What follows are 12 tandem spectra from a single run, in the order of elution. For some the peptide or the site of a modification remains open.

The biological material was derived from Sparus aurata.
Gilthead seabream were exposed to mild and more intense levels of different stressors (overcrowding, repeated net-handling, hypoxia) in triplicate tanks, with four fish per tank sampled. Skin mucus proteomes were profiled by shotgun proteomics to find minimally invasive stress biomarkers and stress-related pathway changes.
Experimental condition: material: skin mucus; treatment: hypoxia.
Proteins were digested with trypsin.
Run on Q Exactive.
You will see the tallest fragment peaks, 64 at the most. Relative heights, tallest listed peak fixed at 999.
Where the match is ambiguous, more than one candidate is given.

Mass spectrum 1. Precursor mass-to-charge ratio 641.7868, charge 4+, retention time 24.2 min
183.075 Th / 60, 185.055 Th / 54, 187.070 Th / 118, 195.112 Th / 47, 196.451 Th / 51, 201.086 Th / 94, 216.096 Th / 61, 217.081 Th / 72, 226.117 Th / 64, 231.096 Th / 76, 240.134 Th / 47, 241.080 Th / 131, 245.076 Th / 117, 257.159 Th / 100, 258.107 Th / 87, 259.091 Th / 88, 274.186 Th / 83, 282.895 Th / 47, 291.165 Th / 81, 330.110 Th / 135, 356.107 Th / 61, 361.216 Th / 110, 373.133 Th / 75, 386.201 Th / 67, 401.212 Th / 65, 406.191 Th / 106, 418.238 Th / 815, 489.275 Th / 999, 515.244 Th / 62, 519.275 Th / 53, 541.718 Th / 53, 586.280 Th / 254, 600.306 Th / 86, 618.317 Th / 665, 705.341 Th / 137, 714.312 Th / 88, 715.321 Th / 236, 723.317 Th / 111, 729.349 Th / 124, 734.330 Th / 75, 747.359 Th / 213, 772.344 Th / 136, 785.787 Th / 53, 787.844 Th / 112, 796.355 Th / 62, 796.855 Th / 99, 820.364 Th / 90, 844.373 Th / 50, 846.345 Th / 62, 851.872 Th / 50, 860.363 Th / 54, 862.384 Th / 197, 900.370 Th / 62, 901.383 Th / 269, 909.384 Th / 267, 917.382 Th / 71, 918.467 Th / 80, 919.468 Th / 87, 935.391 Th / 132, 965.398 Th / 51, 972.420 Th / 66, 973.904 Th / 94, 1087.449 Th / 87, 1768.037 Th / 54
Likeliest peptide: KQEEAEGEADKTEEQDEEAGSVR (near certain)
PTMs: none; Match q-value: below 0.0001; Measured neutral mass: 2563.118 Da
Peak labels: y(2) +VR (274.186), y(3) +S (361.216), y(4) +G (418.238), y(5) +A (489.275), y(6) +E (618.317), y(7) +E (747.359), y(8) +D (862.384), y(14) 2+ (796.855), b(2) +KQ (257.159), b(3) +E (386.201), b(4) +E (515.244), b(5) +A (586.280), b(6) +E (715.321), b(7) +G (772.344), b(8) +E (901.383), b(9) +A (972.420), b(10) +D (1087.449), b(13) 2+ +KTE (723.317), b(14) 2+ +E (787.844), b(15) 2+ +Q (851.872), b(16) 2+ +D (909.384), b(17) 2+ +E (973.904), y(4)-NH3 (401.212), y(6)-H2O (600.306), y(7)-H2O (729.349), y(8)-H2O (844.373), b(2)-NH3 (240.134), b(13)-H2O 2+ (714.312), b(16)-H2O 2+ (900.370), b(17)-NH3 2+ (965.398), internal EA-H2O (183.075), internal EG (187.070), internal EA (201.086), internal AGS (216.096), internal DE-CO (217.081), internal TE (231.096), internal EE-H2O (241.080), internal DE (245.076), internal QE (258.107), internal EE (259.091), internal EQD (373.133)

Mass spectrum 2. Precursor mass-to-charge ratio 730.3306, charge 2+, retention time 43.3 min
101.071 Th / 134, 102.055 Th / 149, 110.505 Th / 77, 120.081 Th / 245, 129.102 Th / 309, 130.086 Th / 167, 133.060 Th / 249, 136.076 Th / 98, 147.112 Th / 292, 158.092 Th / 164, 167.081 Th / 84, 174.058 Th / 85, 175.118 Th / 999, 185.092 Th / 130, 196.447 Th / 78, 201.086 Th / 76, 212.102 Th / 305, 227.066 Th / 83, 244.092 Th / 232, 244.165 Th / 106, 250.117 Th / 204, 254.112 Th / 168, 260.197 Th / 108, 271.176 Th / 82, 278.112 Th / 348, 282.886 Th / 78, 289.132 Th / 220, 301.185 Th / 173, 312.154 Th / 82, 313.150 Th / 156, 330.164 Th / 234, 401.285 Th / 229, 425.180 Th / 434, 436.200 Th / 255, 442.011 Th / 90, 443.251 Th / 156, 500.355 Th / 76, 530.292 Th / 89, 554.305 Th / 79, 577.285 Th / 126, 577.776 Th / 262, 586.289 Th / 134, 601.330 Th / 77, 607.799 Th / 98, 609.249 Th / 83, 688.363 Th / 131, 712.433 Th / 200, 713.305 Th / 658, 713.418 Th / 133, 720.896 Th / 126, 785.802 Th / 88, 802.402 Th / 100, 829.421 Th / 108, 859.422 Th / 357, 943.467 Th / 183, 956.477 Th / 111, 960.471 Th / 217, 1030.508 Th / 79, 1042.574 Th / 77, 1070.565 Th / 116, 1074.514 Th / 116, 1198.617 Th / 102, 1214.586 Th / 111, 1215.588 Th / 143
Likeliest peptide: (ac)-MDPNTGNSASAAGPK (near certain)
PTMs: acetylation on the N-terminus; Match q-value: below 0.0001; Measured neutral mass: 1458.647 Da
Peak labels: y(1) +K (147.112), y(2) +P (244.165), y(3) +G (301.185), y(6) +SAA (530.292), y(7) +A (601.330), y(8) +S (688.363), y(9) +N (802.402), y(10) +G (859.422), y(11) +T (960.471), y(12) +N (1074.514), y(13) 2+ +P (586.289), b(1) +(ac)-M (174.058), y(1)-H2O (129.102), y(1)-NH3 (130.086), y(13)-H2O 2+ (577.285), y(13)-NH3 2+ (577.776), internal PNT (313.150)

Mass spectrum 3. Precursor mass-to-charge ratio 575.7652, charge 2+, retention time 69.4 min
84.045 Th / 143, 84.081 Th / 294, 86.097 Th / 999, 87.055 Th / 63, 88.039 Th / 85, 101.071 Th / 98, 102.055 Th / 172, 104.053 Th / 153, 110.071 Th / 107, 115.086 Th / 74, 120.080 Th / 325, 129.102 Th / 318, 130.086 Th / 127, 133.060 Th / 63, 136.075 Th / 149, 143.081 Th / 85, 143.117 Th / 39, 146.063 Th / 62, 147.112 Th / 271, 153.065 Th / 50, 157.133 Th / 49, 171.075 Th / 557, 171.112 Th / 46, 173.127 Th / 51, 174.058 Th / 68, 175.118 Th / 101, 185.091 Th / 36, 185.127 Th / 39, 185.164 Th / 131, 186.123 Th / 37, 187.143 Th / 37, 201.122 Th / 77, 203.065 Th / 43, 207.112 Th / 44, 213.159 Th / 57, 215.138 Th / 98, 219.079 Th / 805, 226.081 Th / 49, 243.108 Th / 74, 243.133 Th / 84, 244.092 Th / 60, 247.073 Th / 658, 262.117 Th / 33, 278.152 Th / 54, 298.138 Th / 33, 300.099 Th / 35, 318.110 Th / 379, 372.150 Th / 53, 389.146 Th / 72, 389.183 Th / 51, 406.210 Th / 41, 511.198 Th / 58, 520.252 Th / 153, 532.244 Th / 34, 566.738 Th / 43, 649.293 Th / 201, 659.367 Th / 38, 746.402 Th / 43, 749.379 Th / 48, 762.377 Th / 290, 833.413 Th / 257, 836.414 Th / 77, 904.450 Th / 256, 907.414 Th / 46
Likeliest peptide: DMAALENQMK (near certain)
PTMs: none; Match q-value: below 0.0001; Measured neutral mass: 1149.516 Da
Peak labels: y(1) +K (147.112), y(2) +M (278.152), y(3) +Q (406.210), y(4) +N (520.252), y(5) +E (649.293), y(6) +L (762.377), y(7) +A (833.413), y(8) +A (904.450), b(2) +DM (247.073), b(3) +A (318.110), b(4) +A (389.146), y(1)-H2O (129.102), y(1)-NH3 (130.086), y(3)-NH3 (389.183), b(3)-H2O (300.099), a(1) (88.039), a(2) (219.079), internal AA-CO (115.086), internal AA (143.081), internal AL-CO (157.133), internal AL (185.127), internal LE-CO (215.138), internal EN-H2O (226.081), internal NQ (243.108), internal LE (243.133), internal EN (244.092), internal ENQ (372.150), E-H2O immonium (84.045), K-NH3 immonium (84.081), L/I immonium (86.097), N immonium (87.055), Q immonium (101.071), E immonium (102.055), M immonium (104.053)

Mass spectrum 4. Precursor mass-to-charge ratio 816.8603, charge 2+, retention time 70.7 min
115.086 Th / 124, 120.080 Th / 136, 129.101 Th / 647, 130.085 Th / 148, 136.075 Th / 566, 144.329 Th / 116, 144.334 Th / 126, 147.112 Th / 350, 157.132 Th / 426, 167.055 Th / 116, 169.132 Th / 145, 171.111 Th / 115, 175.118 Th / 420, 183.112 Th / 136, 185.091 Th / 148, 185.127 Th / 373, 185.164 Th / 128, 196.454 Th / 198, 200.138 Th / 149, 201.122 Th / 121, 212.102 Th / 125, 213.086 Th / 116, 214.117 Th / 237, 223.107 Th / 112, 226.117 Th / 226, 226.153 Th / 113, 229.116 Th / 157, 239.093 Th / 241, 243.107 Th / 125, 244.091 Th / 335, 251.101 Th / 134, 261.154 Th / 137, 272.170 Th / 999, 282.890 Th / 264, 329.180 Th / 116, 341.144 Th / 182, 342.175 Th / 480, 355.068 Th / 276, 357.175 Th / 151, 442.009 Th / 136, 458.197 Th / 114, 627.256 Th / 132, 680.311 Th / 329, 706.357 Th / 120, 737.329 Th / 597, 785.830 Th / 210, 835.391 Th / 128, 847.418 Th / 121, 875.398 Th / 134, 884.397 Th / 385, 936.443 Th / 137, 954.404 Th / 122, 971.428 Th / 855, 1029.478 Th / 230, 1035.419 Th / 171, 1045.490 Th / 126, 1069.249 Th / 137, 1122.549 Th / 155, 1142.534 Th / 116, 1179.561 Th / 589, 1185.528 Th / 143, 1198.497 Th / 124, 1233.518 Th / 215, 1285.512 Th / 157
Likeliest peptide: AIYSYC(cam)SQIC(cam)DPR (near certain)
PTMs: carbamidomethylation on C6 and carbamidomethylation on C10; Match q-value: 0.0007; Measured neutral mass: 1631.706 Da
Peak labels: y(1) +R (175.118), y(2) +P (272.170), y(7) (875.398), y(8) +C(cam) (1035.419), y(9) +Y (1198.497), y(10) +S (1285.512), b(2) +AI (185.127), a(2) (157.132), internal SQI (329.180), Y immonium (136.075)
Likely co-fragmented peptide: VNQIGSVTESLQAC(cam)K/2 at m/z 817.42, with y(1) (147.112), b(2) (214.117), b(3) (342.175), y(7) (835.391), y(8) (936.443), y(11) (1179.561)

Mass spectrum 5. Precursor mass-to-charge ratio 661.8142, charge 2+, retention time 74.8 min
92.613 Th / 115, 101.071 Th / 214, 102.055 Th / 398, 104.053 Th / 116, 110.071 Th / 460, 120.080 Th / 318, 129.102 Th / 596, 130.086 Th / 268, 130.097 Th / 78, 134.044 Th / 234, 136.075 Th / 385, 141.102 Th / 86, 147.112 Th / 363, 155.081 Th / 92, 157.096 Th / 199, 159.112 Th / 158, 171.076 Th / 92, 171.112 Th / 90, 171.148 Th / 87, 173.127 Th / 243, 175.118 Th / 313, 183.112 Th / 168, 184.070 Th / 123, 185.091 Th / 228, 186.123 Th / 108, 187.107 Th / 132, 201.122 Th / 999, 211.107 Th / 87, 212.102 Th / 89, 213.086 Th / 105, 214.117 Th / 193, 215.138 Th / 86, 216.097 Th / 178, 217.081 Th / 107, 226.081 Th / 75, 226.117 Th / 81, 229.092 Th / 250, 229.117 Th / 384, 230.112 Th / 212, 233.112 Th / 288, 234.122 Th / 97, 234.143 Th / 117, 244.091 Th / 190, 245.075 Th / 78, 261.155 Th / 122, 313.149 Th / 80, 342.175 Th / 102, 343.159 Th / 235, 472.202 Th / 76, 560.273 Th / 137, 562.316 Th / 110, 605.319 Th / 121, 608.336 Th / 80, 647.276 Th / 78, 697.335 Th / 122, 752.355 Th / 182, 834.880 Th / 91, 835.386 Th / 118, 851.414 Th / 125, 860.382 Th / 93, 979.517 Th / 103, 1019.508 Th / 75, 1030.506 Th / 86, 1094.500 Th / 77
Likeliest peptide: DINEVM(ox)NSGLSK (near certain)
PTMs: oxidation on M6; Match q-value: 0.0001; Measured neutral mass: 1321.614 Da
Peak labels: y(1) +K (147.112), y(2) +S (234.143), y(6) (605.319), y(7) +M(ox) (752.355), y(10) +NEV (1094.500), b(2) +DI (229.117), b(3) +N (343.159), b(4) +E (472.202), y(1)-H2O (129.102), y(1)-NH3 (130.086), y(10)-CH4SO (1030.506), b(2)-H2O (211.107), a(2) (201.122), E immonium (102.055), M immonium (104.053)

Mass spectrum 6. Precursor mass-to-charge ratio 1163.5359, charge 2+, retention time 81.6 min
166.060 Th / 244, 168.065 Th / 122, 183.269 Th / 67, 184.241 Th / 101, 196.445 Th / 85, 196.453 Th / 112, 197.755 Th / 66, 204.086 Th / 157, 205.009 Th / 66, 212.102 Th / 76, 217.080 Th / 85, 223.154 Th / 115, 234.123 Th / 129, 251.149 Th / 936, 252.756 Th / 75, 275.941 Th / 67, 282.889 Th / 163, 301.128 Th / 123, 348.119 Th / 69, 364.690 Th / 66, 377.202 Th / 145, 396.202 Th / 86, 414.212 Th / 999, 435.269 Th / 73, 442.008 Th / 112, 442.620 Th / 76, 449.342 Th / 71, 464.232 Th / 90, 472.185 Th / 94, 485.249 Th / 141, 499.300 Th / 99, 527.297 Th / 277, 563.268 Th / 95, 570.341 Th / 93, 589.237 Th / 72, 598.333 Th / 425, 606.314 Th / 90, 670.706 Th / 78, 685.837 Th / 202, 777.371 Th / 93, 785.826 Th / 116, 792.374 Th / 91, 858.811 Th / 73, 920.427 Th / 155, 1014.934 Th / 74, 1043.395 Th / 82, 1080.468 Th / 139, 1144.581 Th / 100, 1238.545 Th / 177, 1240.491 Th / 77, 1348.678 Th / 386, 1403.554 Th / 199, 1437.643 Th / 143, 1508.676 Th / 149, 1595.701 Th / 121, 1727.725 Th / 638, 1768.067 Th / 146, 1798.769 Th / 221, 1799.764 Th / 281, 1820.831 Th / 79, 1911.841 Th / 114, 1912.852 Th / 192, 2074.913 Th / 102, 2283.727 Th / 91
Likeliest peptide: SEMAALQSAAQSASSEGNAASETK (very likely)
PTMs: none; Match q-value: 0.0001; Measured neutral mass: 2325.057 Da
Peak labels: y(3) +ETK (377.202), y(4) +S (464.232), y(6) +AA (606.314), y(8) +GN (777.371), y(11) +SSE (1080.468), y(13) +SA (1238.545), y(15) +AQ (1437.643), y(16) +A (1508.676), y(17) +S (1595.701), b(2) +SE (217.080), b(3) +M (348.119), b(5)-H2O (472.185)
Likely co-fragmented peptide: IHYIAPNIYC(cam)C(cam)GAGTAADTEK/2 at m/z 1163.04, with b(2) (251.149), b(3) (414.212), b(4) (527.297), y(5) (563.268), b(5) (598.333), y(8) (792.374), y(10) (920.427), y(12) (1240.491), y(13) (1403.554), y(16) (1727.725), y(17) (1798.769), y(18) (1911.841), y(19) (2074.913)

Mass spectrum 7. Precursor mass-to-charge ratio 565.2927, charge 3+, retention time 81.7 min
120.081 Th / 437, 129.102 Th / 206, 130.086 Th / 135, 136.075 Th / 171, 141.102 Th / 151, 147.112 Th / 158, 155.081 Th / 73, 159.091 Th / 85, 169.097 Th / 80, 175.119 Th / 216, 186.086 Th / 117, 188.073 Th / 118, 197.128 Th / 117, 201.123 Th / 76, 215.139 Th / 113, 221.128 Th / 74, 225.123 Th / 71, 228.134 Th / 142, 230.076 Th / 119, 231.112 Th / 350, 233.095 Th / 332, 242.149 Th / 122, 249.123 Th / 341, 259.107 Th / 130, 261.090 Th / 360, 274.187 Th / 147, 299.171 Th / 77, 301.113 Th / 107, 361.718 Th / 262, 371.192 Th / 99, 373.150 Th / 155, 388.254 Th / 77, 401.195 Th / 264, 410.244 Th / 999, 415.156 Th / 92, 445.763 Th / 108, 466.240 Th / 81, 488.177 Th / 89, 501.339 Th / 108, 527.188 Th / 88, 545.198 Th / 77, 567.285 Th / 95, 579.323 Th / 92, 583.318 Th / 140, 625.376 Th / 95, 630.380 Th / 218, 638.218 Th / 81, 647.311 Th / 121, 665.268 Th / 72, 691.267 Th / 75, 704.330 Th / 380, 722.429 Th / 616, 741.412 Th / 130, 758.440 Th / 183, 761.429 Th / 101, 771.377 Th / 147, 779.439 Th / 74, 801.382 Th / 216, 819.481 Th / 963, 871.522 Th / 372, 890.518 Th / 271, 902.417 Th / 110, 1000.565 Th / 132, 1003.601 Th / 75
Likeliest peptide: EFNDGQIAPPSHLIR (very likely)
PTMs: none; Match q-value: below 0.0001; Measured neutral mass: 1692.856 Da
Peak labels: y(1) +R (175.119), y(5) (625.376), y(6) +P (722.429), y(6) 2+ (361.718), y(7) +P (819.481), y(7) 2+ (410.244), y(8) +A (890.518), y(8) 2+ (445.763), y(9) +I (1003.601), b(6) (691.267), b(2)-H2O (259.107), b(3)-H2O (373.150), b(4)-H2O (488.177), b(5)-H2O (545.198), a(2) (249.123), internal AP-CO (141.102), internal AP (169.097), internal GQ (186.086), internal ND (230.076), internal QI (242.149), internal GQI (299.171), internal DGQ (301.113), internal NDGQ (415.156), F immonium (120.081)

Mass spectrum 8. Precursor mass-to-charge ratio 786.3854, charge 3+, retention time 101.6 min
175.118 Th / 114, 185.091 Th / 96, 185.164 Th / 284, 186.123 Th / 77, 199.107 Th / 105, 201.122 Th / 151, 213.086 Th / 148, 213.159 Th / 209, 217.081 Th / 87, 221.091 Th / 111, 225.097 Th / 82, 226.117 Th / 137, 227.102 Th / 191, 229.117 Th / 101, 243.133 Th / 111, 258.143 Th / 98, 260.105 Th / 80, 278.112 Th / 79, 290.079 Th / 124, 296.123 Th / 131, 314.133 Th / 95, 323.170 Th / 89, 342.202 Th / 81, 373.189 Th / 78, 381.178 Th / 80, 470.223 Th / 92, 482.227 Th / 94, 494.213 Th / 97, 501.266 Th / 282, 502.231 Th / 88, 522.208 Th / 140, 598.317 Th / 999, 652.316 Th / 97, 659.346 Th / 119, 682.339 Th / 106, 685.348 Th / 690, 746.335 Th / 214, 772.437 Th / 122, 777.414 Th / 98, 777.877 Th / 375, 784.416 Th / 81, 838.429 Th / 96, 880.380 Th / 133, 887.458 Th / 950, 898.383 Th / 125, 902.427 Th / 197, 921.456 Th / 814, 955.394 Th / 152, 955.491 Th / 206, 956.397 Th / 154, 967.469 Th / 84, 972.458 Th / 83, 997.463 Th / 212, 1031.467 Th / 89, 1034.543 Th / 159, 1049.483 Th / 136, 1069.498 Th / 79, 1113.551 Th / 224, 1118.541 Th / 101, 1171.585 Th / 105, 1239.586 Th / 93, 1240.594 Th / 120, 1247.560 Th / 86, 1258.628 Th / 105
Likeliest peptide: LVEC(cam)PDPSVLEYGNVSPPQEK (near certain)
PTMs: carbamidomethylation on C4; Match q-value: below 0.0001; Measured neutral mass: 2356.134 Da
Peak labels: y(4) (501.266), y(5) +P (598.317), y(6) +S (685.348), y(7) +V (784.416), y(10) +YGN (1118.541), b(2) +LV (213.159), b(3) +E (342.202), b(4) +C(cam) (502.231), b(9) (997.463), b(11) +LE (1239.586), y(2)-H2O (258.143), b(8)-H2O (880.380), a(2) (185.164), internal PPQ (323.170), b(11) isotope (1240.594)

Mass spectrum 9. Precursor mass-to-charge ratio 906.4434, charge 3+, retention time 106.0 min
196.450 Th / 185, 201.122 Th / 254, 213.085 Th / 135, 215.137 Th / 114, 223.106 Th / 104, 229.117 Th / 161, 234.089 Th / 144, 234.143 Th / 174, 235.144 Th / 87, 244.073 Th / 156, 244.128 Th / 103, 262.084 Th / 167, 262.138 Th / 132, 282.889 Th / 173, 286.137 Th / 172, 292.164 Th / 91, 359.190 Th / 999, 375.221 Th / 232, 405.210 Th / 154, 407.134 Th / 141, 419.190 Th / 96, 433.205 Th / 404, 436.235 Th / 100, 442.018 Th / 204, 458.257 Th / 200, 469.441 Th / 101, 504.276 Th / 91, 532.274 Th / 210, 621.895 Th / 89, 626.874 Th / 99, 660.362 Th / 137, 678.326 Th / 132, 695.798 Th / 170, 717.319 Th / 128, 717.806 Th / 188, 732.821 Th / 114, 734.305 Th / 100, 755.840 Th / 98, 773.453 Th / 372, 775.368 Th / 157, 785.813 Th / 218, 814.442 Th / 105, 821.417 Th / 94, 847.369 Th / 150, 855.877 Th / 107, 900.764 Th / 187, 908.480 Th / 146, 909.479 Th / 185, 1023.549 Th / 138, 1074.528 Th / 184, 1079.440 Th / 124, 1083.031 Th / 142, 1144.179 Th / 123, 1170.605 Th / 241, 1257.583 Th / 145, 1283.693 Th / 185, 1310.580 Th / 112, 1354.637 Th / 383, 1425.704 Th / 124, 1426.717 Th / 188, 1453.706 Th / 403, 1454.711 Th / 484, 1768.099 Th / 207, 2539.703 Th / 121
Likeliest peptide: C(cam)TYKPTMEGQHTIYVTFAGGQISK (very likely)
PTMs: carbamidomethylation on C1; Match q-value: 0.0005; Measured neutral mass: 2716.308 Da
Peak labels: y(2) +SK (234.143), y(7) (660.362), y(9) +TF (908.480), y(10) 2+ +V (504.276), y(11) +Y (1170.605), y(12) +I (1283.693), y(20) 2+ (1083.031), b(2) +C(cam)T (262.084), b(12) 2+ (717.806), b(14) 2+ +IY (855.877), y(4)-NH3 (458.257), b(2)-H2O (244.073), b(3)-H2O (407.134), b(14)-NH3 2+ (847.369), a(2) (234.089), precursor-NH3 3+ (900.764)

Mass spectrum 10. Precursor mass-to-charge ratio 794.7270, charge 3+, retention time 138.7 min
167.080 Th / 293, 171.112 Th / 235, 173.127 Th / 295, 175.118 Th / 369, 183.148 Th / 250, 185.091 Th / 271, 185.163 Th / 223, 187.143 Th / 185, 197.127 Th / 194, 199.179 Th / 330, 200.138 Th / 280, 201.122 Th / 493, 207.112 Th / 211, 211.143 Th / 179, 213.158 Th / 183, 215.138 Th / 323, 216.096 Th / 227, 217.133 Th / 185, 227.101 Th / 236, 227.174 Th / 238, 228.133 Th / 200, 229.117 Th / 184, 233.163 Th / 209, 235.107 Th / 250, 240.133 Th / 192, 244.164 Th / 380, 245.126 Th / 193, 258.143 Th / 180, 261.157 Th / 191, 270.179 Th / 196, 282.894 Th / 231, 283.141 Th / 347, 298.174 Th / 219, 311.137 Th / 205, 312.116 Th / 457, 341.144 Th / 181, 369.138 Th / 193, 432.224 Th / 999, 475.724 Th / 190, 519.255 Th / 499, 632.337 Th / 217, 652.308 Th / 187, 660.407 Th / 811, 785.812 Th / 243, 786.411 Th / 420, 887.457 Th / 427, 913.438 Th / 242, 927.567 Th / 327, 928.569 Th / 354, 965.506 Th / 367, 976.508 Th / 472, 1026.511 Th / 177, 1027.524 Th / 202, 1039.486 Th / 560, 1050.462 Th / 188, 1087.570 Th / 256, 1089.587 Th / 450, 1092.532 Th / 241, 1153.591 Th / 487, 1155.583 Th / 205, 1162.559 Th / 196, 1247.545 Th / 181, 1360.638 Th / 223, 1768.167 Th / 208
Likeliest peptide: ISANTAGGEEWISTGLYLSPGMK (very likely)
PTMs: none; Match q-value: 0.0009; Measured neutral mass: 2381.159 Da
Peak labels: y(4) (432.224), y(5) +S (519.255), y(6) +L (632.337), y(9) +GLY (965.506), y(11) +ST (1153.591), b(2) +IS (201.122), a(2) (173.127), a(3) (244.164), internal LSP (298.174)

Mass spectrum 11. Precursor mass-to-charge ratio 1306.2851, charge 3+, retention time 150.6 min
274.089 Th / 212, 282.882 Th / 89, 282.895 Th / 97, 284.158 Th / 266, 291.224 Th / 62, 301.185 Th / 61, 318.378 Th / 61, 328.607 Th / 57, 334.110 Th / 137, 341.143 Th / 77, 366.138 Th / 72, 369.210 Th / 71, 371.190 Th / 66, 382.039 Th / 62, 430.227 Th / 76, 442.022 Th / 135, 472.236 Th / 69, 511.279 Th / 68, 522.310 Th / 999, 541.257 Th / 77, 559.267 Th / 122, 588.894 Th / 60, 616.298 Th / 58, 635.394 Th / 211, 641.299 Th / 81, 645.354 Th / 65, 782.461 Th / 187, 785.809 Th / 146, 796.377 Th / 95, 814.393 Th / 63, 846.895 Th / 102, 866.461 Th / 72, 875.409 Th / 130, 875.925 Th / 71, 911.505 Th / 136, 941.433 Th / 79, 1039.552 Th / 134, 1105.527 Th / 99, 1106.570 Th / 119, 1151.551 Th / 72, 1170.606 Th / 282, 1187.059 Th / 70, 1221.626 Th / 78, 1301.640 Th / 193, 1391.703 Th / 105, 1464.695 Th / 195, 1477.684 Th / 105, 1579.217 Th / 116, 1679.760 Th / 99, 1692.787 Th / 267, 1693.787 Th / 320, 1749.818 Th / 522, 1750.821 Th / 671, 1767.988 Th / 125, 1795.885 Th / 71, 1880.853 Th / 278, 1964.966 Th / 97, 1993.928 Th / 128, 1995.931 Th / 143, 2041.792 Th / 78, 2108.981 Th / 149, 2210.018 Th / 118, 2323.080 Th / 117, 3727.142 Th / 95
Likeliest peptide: STLQETTAEGMQTTLNTNLM(ox)GPMYM(ox)TQEFLPHLR (long shot); else STLQETTAEGMQTTLNTNLMGPM(ox)YM(ox)TQEFLPHLR (long shot); else STLQETTAEGMQTTLNTNLM(ox)GPM(ox)YMTQEFLPHLR (long shot)
Too few site-determining ions to place the modification firmly.
Measured neutral mass: 3915.833 Da
Peak labels for the first candidate: y(4) (522.310), y(5) +L (635.394), y(6) +F (782.461), y(7) +E (911.505), y(8) +Q (1039.552), y(16) (1995.931), y(29) 2+ (1679.760), b(4) (430.227), b(5) +E (559.267), y(8)-H2O 2+ (511.279), b(3)-H2O (284.158), b(5)-H2O (541.257), b(8)-H2O (814.393), internal LQE (371.190), internal TLQE (472.236)

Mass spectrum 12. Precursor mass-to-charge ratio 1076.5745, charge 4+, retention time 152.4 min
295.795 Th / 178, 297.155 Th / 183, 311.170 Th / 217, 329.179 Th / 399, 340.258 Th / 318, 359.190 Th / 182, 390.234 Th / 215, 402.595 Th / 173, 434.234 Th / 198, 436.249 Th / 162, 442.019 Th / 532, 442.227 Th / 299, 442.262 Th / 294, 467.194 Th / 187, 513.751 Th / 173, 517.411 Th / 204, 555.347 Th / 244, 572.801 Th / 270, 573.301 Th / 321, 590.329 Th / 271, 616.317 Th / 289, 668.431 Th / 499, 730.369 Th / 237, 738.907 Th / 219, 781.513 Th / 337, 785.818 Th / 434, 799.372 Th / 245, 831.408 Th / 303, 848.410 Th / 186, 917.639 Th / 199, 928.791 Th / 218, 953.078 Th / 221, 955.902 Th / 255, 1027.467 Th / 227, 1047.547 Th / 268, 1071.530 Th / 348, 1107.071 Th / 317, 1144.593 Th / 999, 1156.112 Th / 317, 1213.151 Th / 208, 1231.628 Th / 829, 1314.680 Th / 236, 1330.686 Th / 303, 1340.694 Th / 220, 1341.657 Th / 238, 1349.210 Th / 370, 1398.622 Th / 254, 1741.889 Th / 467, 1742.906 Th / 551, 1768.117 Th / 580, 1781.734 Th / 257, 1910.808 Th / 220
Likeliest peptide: LIISQLLYDGYTNIANSLVNEVKPQSVVSPSEQLMQLAK (very likely)
PTMs: none; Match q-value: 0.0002; Measured neutral mass: 4302.269 Da
Peak labels: y(5) (590.329), y(9) (1047.547), y(10) +P (1144.593), y(10) 2+ (572.801), y(11) +S (1231.628), y(11) 2+ (616.317), y(12) +V (1330.686), y(16) (1741.889), y(21) 2+ (1156.112), b(3) +LII (340.258), b(5) +SQ (555.347), b(6) +L (668.431), b(7) +L (781.513), y(4)-NH3 (442.262), y(5)-NH3 (573.301), internal ISQ-H2O (311.170), internal ISQ (329.179), internal LLY (390.234), internal VNEV (442.227), y(16) isotope (1742.906)